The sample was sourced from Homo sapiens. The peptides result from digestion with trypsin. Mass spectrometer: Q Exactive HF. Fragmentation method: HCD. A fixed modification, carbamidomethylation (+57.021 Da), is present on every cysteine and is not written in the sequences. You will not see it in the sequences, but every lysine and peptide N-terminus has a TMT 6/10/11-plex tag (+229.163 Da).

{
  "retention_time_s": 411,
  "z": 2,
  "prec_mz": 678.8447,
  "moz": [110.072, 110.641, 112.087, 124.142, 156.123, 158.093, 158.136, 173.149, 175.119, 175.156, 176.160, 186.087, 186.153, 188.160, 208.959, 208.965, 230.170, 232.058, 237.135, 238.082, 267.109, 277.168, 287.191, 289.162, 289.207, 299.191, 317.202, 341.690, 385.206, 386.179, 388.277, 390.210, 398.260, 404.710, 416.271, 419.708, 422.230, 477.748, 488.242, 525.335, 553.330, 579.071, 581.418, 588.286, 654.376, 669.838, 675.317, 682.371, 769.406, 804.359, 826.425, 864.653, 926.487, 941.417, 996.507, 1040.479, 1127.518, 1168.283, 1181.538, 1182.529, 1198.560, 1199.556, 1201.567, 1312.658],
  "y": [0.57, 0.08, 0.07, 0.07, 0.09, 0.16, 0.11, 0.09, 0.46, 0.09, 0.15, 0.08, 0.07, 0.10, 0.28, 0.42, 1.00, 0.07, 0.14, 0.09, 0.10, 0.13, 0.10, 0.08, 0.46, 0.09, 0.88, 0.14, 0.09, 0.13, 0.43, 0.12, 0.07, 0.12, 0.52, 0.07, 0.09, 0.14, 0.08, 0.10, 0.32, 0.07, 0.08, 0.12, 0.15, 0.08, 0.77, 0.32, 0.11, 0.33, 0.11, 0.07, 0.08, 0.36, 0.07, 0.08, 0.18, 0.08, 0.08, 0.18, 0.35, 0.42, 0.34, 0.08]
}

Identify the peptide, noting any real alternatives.
SVHESGQNNR, 0.99

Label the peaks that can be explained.
230.170 [tag ion], 317.202 [b1], 675.317 [y6], 110.072 [imm(H)], 416.271 [b2], 289.207 [a1], 175.119 [y1], 388.277 [a2], 941.417 [y8], 804.359 [y7], 553.330 [b3], 682.371 [b4], 158.093 [y1-NH3], 654.376 [a4], 477.748 [b7(2+)], 237.135 [int(VH)], 386.179 [y3-NH3], 588.286 [y5], 404.710 [b6-H2O(2+)], 769.406 [b5], 826.425 [b6], 267.109 [int(HE)], 525.335 [a3], 385.206 [b5(2+)], 1040.479 [y9], 669.838 [p-H2O(2+)], 289.162 [y2], 186.087 [int(GQ)], 112.087 [imm(R-NH3)], 398.260 [b2-H2O]

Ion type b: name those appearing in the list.
b1, b2, b3, b4, b5, b6 and b7.

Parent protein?
Neurabin-1 (PPP1R9A, Q9ULJ8), residues 149 to 158.

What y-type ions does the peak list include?
y1, y2, y5, y6, y7, y8 and y9.

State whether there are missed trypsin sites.
No missed sites.